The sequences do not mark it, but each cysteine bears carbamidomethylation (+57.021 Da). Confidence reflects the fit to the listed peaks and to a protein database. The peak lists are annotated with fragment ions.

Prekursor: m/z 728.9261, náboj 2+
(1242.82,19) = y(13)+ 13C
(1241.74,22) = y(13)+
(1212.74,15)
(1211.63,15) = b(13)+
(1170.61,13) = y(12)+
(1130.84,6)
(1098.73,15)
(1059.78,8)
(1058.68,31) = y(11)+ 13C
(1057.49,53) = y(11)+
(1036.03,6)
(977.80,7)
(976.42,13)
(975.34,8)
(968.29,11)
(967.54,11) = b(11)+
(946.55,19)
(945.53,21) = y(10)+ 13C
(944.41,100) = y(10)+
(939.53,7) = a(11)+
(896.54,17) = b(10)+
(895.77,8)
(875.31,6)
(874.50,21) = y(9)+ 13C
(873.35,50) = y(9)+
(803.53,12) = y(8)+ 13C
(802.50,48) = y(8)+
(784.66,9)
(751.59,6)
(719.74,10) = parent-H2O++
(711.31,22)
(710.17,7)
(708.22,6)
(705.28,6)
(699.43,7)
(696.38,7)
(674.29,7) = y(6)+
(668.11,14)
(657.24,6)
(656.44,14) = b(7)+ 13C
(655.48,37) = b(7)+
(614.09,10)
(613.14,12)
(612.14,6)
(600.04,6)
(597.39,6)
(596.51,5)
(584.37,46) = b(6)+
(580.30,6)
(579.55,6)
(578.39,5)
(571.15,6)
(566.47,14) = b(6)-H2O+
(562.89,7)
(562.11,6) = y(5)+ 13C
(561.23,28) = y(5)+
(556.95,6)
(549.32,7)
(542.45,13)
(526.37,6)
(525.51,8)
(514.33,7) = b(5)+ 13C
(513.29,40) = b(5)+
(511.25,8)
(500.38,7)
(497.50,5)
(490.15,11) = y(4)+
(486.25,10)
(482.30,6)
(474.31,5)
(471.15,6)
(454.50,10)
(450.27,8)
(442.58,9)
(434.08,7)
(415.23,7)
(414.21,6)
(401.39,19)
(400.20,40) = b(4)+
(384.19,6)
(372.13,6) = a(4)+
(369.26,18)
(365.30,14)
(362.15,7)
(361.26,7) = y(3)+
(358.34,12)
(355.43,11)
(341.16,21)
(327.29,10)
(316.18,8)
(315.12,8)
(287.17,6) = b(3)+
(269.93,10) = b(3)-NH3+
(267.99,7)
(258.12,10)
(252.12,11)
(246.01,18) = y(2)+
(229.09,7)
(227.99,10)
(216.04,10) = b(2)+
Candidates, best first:
#1 SKAILAAAGIAEDVK (99%)
PTMs: none
Elemental formula: C64H113N17O21
Calculated mass: 1455.8297 Da
Error: +5.5 ppm
Matched intensity: 56%
Cleavages seen: 11 of 14
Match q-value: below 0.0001
Organism: Escherichia coli
Order not shown by the fragments: S1-K2, A8-G9, V14-K15

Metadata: This sample is of Escherichia coli origin. Sample details: material: cells. The digest was prepared with trypsin. Spectra were recorded on LTQ Orbitrap Elite using CID fragmentation. Expect fragment mass errors of up to 0.5 m/z.